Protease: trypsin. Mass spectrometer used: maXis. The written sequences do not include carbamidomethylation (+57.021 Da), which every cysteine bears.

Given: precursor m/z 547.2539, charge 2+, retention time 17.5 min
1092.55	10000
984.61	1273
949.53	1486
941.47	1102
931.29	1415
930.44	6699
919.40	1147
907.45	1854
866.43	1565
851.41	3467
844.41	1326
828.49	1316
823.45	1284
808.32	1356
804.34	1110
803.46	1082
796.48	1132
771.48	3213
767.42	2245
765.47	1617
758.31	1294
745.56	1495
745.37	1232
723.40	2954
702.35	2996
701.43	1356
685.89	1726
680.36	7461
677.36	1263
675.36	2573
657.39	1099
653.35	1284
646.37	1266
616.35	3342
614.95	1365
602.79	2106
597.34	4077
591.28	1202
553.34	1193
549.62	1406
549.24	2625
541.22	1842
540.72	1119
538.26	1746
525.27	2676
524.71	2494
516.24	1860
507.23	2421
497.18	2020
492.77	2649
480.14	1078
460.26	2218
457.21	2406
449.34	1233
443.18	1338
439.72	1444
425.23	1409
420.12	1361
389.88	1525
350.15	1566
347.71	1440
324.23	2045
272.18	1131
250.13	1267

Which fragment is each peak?
460.26 = y(3) +WVR, 597.34 = y(4) +H, 930.44 = y(6) +WM[Oxidation], 350.15 = b(2) +YW, 497.18 = b(3) +M[Oxidation], 919.40 = b(6) +HWV, 680.36 = y(5)-CH4SO, 457.21 = y(6)-NH3^2, 538.26 = precursor-H2O^2

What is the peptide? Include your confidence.
YWM[Oxidation]HWVR 90% / YW[Oxidation]MHWVR 5%

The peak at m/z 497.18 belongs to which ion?
m/z 497.18 corresponds to b(3), i.e. the first 3 residues (YWM), charge 1+.

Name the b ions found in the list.
b2, b3 and b6.

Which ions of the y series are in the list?
y3, y4 and y6.